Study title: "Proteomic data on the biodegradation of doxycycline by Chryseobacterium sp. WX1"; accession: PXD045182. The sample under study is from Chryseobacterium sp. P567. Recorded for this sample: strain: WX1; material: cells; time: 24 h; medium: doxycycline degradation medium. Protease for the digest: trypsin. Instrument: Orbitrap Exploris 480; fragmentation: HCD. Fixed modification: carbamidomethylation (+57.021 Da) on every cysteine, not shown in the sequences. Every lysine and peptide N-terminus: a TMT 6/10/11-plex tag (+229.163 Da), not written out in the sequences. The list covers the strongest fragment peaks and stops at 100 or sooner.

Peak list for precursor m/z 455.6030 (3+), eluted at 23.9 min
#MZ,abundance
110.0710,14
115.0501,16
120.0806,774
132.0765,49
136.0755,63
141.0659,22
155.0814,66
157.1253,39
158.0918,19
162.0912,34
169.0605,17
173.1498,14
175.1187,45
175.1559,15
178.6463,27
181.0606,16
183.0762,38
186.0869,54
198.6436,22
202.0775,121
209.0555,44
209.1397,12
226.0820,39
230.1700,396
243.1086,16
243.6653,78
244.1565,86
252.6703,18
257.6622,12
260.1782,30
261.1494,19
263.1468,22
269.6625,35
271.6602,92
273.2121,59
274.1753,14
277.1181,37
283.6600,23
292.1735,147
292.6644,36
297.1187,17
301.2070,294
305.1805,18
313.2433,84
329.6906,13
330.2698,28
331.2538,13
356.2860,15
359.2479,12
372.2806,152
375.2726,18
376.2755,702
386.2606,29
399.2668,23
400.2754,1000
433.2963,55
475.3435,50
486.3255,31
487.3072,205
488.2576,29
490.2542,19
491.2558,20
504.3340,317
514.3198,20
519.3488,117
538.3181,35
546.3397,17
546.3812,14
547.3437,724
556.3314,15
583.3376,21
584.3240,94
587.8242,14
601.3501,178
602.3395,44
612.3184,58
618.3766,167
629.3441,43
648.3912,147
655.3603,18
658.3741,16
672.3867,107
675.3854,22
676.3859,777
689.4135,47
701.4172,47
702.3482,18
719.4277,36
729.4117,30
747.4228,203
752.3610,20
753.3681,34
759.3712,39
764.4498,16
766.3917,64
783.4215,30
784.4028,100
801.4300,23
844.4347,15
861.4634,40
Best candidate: AVFEANQK
Confidence in the match: 0.99
Close rivals: nothing close
PTMs: only the fixed ones
Elemental formula: C56[13C]8H103N13[15N]2O17
Calculated monoisotopic mass: 1363.7865 Da
Precursor error: +0.5 ppm
Intensity explained: 74%
Backbone bonds with an ion: 7 of 7
Measured neutral mass: 1363.787 Da
Residues whose order the peaks leave open: none
Peak identities:
120.0806,immonium F
158.0918,int AN-CO
186.0869,int AN
230.1700,intact tag
243.1086,int NQ
244.1565,y2-NH3 2+
252.6703,y2 2+
273.2121,a1
277.1181,int FE
301.2070,b1
359.2479,y1-NH3
372.2806,a2
376.2755,y1
400.2754,b2
486.3255,y2-H2O
487.3072,y2-NH3
504.3340,y2
519.3488,a3
547.3437,b3
601.3501,y3-NH3
618.3766,y3
648.3912,a4
658.3741,b4-H2O
672.3867,y4-NH3
676.3859,b4
689.4135,y4
719.4277,a5
729.4117,b5-H2O
747.4228,b5
801.4300,y5-NH3
844.4347,b6-NH3
861.4634,b6